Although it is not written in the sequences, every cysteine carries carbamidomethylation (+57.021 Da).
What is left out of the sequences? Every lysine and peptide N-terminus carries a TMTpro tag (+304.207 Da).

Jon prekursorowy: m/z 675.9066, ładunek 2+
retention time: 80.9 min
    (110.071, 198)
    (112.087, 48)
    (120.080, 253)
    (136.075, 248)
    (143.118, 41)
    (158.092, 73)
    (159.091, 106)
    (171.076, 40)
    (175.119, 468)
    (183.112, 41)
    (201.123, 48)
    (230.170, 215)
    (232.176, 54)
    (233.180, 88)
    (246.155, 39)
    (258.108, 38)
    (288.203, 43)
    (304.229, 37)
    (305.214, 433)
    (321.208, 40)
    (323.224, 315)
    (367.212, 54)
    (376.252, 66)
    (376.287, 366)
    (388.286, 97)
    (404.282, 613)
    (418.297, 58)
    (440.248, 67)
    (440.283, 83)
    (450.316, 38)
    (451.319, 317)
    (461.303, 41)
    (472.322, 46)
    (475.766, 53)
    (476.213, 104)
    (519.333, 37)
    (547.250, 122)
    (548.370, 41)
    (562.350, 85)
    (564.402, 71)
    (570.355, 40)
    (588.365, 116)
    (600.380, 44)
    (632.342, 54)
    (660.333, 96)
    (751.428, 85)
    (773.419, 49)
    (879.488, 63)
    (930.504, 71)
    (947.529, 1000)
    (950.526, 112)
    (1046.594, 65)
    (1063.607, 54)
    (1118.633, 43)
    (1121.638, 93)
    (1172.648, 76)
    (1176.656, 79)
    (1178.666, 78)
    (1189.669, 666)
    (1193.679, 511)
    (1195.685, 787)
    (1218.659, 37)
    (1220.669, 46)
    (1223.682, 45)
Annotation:
175.12 y1 +R
288.20 y2 +L
472.32 y4 +AL
600.38 y5 +Q
947.53 y8 +PSY
404.28 b1 +V
588.37 b3 +PS
751.43 b4 +Y
879.49 b5 +Q
950.53 b6 +A
1063.61 b7 +L
158.09 y1-NH3
930.50 y8-NH3
570.36 b3-H2O
376.29 a1
476.21 internal-PSYQ
547.25 internal-PSYQA
660.33 internal-PSYQAL
112.09 imm(R-NH3)
136.08 imm(Y)
305.21 intact tag
Top candidate: VPSYQALLR
Posterior probability: 99%
Alternatives: none in contention
Mods: only the fixed ones; Elemental formula: C56[13C]7H104N14[15N]2O16; Calculated monoisotopic mass: 1349.7992 Da; Precursor mass error: -0.4 ppm; Matched intensity: 45%; Source protein: Collagen alpha-1(VI) chain (COL6A1, P12109); Residues: 1006-1014; Observed mass: 1349.799 Da; Residues whose order the peaks leave open: P2-S3

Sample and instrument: This one is from Homo sapiens. The digest was prepared with trypsin. Fragmentation was carried out by HCD, with Orbitrap Exploris 480 as the instrument.